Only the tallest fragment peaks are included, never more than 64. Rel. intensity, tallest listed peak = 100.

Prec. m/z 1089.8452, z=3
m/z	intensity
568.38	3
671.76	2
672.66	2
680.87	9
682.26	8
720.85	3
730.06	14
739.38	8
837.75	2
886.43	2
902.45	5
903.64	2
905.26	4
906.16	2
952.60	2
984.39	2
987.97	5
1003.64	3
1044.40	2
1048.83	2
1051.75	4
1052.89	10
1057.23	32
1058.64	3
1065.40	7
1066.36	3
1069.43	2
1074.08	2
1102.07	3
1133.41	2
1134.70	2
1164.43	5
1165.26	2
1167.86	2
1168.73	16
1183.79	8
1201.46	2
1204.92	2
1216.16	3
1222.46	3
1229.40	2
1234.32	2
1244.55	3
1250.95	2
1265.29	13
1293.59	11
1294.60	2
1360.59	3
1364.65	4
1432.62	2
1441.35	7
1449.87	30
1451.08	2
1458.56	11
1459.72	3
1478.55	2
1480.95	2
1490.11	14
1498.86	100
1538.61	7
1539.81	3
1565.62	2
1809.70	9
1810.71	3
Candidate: [TMT6plex]-RLS[Phospho]SLSEFNDPFSNAEVYYGPPTDPR (confidence 40%) or [TMT6plex]-RLSS[Phospho]LSEFNDPFSNAEVYYGPPTDPR (confidence 30%) or [TMT6plex]-RLSSLS[Phospho]EFNDPFSNAEVYYGPPTDPR (confidence 25%)
Positional isomers that this scan does not fully resolve.
Protein's organism: Saccharomyces cerevisiae
Measured neutral mass: 3266.514 Da
Annotated peaks (first sequence): 568.38 = b3-H3PO4; 680.87 = b10-H3PO4^2; 682.26 = y6; 730.06 = b10^2; 739.38 = y7; 902.45 = y8; 905.26 = y16^2; 987.97 = b15^2; 1003.64 = b16-H3PO4^2; 1052.89 = b17-H3PO4^2 or b16^2; 1057.23 = p-H3PO4^3; 1102.07 = b17^2; 1134.70 = b18-H3PO4^2; 1164.43 = y10; 1165.26 = y10 13C; 1183.79 = b18^2; 1216.16 = b19-H3PO4^2; 1244.55 = b20-H3PO4^2; 1265.29 = b19^2; 1293.59 = y11 or b20^2; 1360.59 = b10-H3PO4; 1364.65 = y12; 1449.87 = b24-H3PO4^2; 1458.56 = b10; 1459.72 = b10 13C; 1490.11 = b24-NH3^2 or b24-H2O^2; 1498.86 = b24^2; 1565.62 = y14; 1809.70 = y16; 1810.71 = y16 13C

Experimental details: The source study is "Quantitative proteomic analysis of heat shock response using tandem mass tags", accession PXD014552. organism=Saccharomyces cerevisiae. Reduction (TCEP), alkylation (iodoacetamide), chloroform-methanol cleanup, trypsin digestion, Sep-Pak desalting, TMT 2-plex labelling, basic-pH C18 fractionation into super-fractions, nano-LC C18 on Orbitrap Fusion/Lumos with CID MS2 ion trap and SPS-HCD MS3 (multinotch). Recorded for this sample: run type: fraction series; method: TMT 2-plex, multinotch SPS-MS3, Orbitrap Fusion; fraction: super-fraction 1. Fragments were measured at unit resolution, so match them within 0.5 m/z.